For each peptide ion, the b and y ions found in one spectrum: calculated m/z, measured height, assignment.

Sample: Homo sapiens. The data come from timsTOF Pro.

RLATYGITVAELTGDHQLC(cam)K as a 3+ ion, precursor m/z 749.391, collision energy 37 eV
270.192	74	b2
420.228	34	y3
438.751	26	b8²⁺
442.277	45	b4
479.724	93	y8²⁺
488.285	53	b9²⁺
523.803	55	b10²⁺
536.266	86	y9²⁺
548.286	28	y4
588.325	35	b11²⁺
600.788	72	y10²⁺
605.341	48	b5
636.306	68	y11²⁺
662.362	94	b6
685.345	28	y5
736.364	31	y13²⁺
775.446	26	b7
800.372	41	y6
857.393	39	y7
876.494	32	b8
913.973	31	b17²⁺
958.441	100	y8
970.515	66	b18²⁺
975.562	10	b9
1046.599	29	b10
1071.525	11	y9
1271.605	25	y11

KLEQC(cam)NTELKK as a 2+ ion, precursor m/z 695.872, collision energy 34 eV
242.186	36	b2
275.208	89	y2
371.229	67	b3
388.292	100	y3
499.287	30	b4
517.334	49	y4
659.318	52	b5
732.425	15	y6
773.361	37	b6
874.409	37	b7
892.456	12	y7
1003.451	62	b8
1020.514	26	y8
1116.535	63	b9
1149.557	38	y9
1244.630	14	b10

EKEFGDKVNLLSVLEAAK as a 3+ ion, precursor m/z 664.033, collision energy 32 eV
258.145	35	b2
289.187	65	y3
387.187	92	b3
418.230	70	y4
467.237	41	b8²⁺
524.259	47	b9²⁺
531.314	85	y5
534.256	33	b4
580.801	37	b10²⁺
630.382	52	y6
637.343	36	b11²⁺
642.898	74	y12²⁺
680.859	47	b12²⁺
700.411	40	y13²⁺
706.304	22	b6
717.414	100	y7
728.922	36	y14²⁺
730.393	45	b13²⁺
786.935	39	b14²⁺
802.456	84	y15²⁺
830.498	82	y8
834.399	16	b7
851.457	40	b15²⁺
866.978	98	y16²⁺
886.975	26	b16²⁺
922.494	16	b17²⁺
931.025	19	y17²⁺
933.468	23	b8
943.582	28	y9
1047.510	24	b9
1057.625	33	y10
1156.694	20	y11
1160.595	42	b10

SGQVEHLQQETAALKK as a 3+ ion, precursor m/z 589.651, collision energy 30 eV
265.687	68	y5²⁺
273.119	100	b3
275.208	75	y2
388.292	53	y3
440.220	90	b8²⁺
459.329	62	y4
501.230	43	b5
504.249	87	b9²⁺
530.366	67	y5
631.414	97	y6
633.862	58	y11²⁺
638.289	45	b6
698.383	89	y12²⁺
747.917	96	y13²⁺
751.373	56	b7
760.456	47	y7
810.921	23	b15²⁺
811.947	13	y14²⁺
840.457	32	y15²⁺
879.432	96	b8
888.515	72	y8
1007.490	54	b9
1016.573	46	y9
1129.658	27	y10

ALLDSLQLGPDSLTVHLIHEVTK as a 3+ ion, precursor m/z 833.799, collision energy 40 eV
248.160	20	y2
298.213	15	b3
347.229	47	y3
413.239	40	b4
476.271	55	y4
488.782	46	y8²⁺
500.271	92	b5
588.840	28	y10²⁺
613.330	32	y5
613.356	40	b6
688.898	62	y12²⁺
726.414	10	y6
741.414	58	b7
794.938	72	y14²⁺
823.449	76	y15²⁺
839.499	12	y7
854.498	58	b8
879.991	70	y16²⁺
944.020	77	y17²⁺
944.033	62	b18²⁺
976.557	10	y8
1000.562	100	y18²⁺
1044.078	44	y19²⁺
1075.626	55	y9
1077.084	30	b20²⁺
1101.592	73	y20²⁺
1176.674	12	y10
1289.758	10	y11
1491.817	11	y13